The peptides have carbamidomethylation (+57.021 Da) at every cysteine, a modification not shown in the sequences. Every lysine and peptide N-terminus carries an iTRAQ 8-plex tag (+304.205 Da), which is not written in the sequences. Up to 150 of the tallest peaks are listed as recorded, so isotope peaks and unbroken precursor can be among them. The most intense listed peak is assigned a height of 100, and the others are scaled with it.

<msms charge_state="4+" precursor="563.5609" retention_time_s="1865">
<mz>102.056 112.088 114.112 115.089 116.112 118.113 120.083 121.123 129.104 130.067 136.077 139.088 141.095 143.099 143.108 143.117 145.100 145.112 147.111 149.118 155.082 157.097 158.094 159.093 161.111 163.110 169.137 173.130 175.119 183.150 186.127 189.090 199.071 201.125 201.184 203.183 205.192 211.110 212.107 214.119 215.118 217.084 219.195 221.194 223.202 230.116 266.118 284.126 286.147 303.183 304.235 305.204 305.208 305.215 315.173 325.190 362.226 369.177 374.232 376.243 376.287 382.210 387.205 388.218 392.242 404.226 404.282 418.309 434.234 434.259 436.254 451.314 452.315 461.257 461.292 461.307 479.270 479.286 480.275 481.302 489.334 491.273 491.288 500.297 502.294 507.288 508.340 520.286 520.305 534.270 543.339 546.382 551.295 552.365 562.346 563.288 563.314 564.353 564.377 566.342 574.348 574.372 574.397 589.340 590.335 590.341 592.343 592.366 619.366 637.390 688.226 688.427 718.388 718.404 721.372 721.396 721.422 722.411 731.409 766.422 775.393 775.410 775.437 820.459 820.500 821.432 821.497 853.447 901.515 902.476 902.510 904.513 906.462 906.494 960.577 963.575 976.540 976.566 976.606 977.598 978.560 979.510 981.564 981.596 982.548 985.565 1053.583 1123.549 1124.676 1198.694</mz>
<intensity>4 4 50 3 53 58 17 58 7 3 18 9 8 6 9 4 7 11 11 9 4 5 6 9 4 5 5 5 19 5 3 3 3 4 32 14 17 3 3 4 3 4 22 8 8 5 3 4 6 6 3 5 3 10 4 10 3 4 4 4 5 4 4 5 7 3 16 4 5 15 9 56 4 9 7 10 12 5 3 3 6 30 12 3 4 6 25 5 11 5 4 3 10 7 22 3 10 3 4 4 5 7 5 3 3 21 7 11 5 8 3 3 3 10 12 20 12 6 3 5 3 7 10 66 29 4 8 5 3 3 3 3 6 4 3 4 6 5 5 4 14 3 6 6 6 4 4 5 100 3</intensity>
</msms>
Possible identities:
1. EGVQGPLNVSLSEEGK	near certain, 99%
Formula: C83[13C]14H163N25[15N]2O33
Intensity explained: 26%
Protein match: Nucleoprotein TPR (TPR, A0ABI7WAT2)
Location: 1312-1327
Matched peaks:
ion	m/z
y1 +K	451.314
y2 +G	508.340
y3 +E	637.390
y4 +E	766.422
y5 +S	853.447
y7 +SL	1053.583
b1 +E	434.259
b2 +G	491.273
b3 +V	590.341
b4 +Q	718.404
b5 +G	775.437
b7 +PL	985.565
b9 +NV	1198.694
y3-H2O	619.366
imm(E)	102.056
cleaved tag	305.215
reporter	114.112
reporter	116.112
reporter	118.113
y1 M+1	452.315

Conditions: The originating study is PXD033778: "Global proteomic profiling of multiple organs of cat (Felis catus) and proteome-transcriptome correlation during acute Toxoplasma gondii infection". organism=Felis catus. The sample: time: 7 days post-infection. enzyme=trypsin. MS/MS acquired on TripleTOF 5600.